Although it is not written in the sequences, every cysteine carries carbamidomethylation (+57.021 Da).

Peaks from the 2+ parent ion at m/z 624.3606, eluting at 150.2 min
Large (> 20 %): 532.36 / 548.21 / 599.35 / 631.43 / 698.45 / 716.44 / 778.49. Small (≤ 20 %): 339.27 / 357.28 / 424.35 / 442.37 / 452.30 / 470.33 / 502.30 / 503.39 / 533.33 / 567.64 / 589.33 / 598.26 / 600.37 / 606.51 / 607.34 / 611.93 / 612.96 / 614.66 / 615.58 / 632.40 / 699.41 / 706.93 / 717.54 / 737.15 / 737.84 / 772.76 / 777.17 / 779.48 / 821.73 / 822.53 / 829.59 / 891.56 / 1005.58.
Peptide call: EINLFVPFLR (99%)
Elemental formula: C61H94N14O14 | Explained intensity: 73% | Cleavages seen: 5 of 9 | Neutral mass: 1246.707 Da | Order not fixed by the main ion series: E1-I2, P7-R10
Assigned peaks: y4 at 532.36, y6 at 778.49, y5 at 631.43, b5-H2O at 599.35, b6-H2O at 698.45, b6 at 716.44, y6 M+1 at 779.48, b4-H2O at 452.30, y4 M+1 at 533.33, y8 at 1005.58, b4 at 470.33, p-H2O++ at 615.58, b3-H2O at 339.27, y5 M+1 at 632.40, y7 at 891.56, b3 at 357.28, b6 M+1 at 717.54, y8++ at 503.39, a4 at 442.37, a5 at 589.33

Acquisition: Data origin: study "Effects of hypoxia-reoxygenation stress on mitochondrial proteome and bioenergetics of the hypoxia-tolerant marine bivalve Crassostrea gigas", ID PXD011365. The sample was obtained from Magallana gigas. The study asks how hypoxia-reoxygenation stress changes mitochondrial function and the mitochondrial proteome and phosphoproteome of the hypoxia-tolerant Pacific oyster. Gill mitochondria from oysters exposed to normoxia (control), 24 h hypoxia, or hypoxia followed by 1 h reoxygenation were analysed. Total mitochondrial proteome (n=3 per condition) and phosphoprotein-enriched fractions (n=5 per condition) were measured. The sample: material: gill mitochondria; extract: phosphoprotein-enriched mitochondrial proteins. Digestion enzyme: trypsin. Method used for fragmentation: CID. Expect fragment mass errors of up to 0.5 m/z.